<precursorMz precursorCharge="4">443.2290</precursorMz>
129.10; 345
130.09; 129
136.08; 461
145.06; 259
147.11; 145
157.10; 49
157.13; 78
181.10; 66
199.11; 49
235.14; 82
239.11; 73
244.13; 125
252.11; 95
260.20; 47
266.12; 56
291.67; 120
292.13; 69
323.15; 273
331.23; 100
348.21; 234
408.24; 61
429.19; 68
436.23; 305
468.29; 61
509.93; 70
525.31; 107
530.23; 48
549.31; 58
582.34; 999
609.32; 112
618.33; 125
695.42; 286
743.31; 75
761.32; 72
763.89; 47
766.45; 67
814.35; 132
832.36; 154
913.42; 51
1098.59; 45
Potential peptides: {"SGVYQHTSGSALGGHAIK": "99%"}
Modifications: none | Molecular formula: C76H120N24O25 | Mass error: +0.7 ppm | Explained intensity: 78% | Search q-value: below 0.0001 | Protein: Peptidase C1A papain C-terminal domain-containing protein (NEMVEDRAFT_v1g191860, A7SNX0) | Organism: Nematostella vectensis | Measured neutral mass: 1768.887 Da | Residues whose order the peaks leave open: S1-G2, Y4-Q5, T7-S10
Fragment matches:
147.11: y1
260.20: y2
331.23: y3
468.29: y4
525.31: y5
582.34: y6
291.67: y6(2+)
695.42: y7
348.21: y7(2+)
766.45: y8
1098.59: y12
618.33: y13(2+)
763.89: y15(2+)
145.06: b2
244.13: b3
129.10: y1-H2O
130.09: y1-NH3
609.32: y13-H2O(2+)
157.10: int GV
239.11: int HT
252.11: int GGH
266.12: int QH
292.13: int YQ
323.15: int GGHA
429.19: int YQH
530.23: int YQHT
136.08: imm. Y

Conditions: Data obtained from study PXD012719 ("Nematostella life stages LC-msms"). Species: Nematostella vectensis. Proteolytic enzyme: trypsin. Instrument: Q Exactive, HCD.